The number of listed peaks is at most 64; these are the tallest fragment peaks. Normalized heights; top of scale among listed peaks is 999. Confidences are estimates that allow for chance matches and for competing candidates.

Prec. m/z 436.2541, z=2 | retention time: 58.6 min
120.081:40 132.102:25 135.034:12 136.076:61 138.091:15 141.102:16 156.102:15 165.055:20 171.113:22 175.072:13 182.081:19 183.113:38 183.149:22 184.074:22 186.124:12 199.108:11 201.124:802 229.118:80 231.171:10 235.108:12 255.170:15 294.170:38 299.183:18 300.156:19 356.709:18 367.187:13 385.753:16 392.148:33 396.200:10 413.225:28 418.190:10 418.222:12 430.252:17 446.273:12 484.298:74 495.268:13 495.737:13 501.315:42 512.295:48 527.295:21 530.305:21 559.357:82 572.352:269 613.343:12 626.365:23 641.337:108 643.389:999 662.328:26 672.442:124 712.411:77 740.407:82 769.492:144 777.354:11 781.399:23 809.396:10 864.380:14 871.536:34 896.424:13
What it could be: {"DLAARNVL": "likely, 80%", "DIAARNVL": "long shot, 20%"}
Assignments under the best match: 132.102 y1; 201.124 a2; 229.118 b2; 231.171 y2; 299.183 internal-AAR; 300.156 b3; 413.225 internal-AARN; 501.315 y4; 527.295 b5; 572.352 y5; 613.343 a6; 626.365 y6-NH3; 641.337 b6; 643.389 y6; 712.411 a7; 740.407 b7

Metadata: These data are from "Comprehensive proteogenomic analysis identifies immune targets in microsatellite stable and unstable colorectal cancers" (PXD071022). Species of origin: Homo sapiens. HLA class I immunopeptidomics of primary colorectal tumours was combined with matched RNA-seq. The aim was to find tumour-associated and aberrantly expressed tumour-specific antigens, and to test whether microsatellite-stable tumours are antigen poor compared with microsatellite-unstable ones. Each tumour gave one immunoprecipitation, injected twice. The sample: material: primary tumor tissue (colon); clinical group: colorectal signet ring cell carcinoma; extract: HLA class I peptides (W6/32 immunoprecipitation). The samples were not digested with a protease. Spectrometer: Orbitrap Ascend.